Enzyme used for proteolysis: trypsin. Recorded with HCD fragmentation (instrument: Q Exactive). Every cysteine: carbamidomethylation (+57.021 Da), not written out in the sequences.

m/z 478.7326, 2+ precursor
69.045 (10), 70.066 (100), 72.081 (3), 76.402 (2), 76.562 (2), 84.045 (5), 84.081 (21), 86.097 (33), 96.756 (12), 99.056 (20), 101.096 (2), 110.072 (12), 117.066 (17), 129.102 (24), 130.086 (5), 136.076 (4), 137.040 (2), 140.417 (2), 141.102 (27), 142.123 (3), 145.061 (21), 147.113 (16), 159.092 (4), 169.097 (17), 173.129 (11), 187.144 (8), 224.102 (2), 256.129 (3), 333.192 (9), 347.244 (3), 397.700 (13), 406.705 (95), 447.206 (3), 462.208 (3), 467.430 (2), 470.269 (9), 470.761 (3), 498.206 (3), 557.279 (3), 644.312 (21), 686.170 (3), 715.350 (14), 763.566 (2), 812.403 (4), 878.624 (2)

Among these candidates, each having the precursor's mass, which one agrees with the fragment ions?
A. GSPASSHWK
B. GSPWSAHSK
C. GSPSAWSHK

Answer: A
b and y ions matched: 8 for A, 5 for B and 6 for C.

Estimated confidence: almost certain
Explained peaks: imm(P) (70.066) | imm(K-NH3) (84.081) | imm(H) (110.072) | a2+ (117.066) | y1-H2O+ (129.102) | y1-NH3+ (130.086) | int PA-CO (141.102) | b2+ (145.061) | y1+ (147.113) | imm(W) (159.092) | int PA (169.097) | b3-H2O+ (224.102) | int SPA (256.129) | y2+ (333.192) | y7-H2O++ (397.700) | y7++ (406.705) | int SSHW (498.206) | y4+ (557.279) | y5+ (644.312) | y6+ (715.350) | y7+ (812.403)